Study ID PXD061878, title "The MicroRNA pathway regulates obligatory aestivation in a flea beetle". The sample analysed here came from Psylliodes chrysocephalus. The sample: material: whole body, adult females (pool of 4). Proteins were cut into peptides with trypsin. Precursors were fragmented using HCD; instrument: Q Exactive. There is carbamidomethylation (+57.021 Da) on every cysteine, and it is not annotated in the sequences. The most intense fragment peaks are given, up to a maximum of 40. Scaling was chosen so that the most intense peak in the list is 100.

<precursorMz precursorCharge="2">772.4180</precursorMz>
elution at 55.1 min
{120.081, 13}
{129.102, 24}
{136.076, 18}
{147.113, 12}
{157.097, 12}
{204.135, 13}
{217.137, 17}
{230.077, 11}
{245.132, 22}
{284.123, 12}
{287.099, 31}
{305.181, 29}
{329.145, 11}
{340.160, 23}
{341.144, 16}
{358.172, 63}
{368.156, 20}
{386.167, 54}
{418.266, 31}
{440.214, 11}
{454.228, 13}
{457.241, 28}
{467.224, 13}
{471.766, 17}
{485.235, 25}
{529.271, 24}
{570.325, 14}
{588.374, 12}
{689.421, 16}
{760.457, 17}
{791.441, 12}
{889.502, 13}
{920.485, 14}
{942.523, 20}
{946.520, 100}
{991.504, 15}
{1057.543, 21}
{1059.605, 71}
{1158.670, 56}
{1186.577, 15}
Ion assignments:
* 129.102 = y1-H2O
* 147.113 = y1
* 157.097 = int. GV
* 204.135 = y2
* 230.077 = b3
* 287.099 = b4
* 305.181 = y3
* 329.145 = int. GDGV
* 358.172 = a5
* 368.156 = b5-H2O
* 386.167 = b5
* 418.266 = y4
* 457.241 = a6
* 467.224 = b6-H2O
* 485.235 = b6
* 588.374 = y6
* 689.421 = y7
* 760.457 = y8
* 889.502 = y9
* 946.520 = y10
* 1059.605 = y11
* 1158.670 = y12
What it could be: {"GGDGVVLGEATGIITGK": "firm"}
Precursor mass error: -2.5 ppm
Matched intensity: 69%
Cleavages seen: 13 of 16
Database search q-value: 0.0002
Taxon: Psylliodes chrysocephalus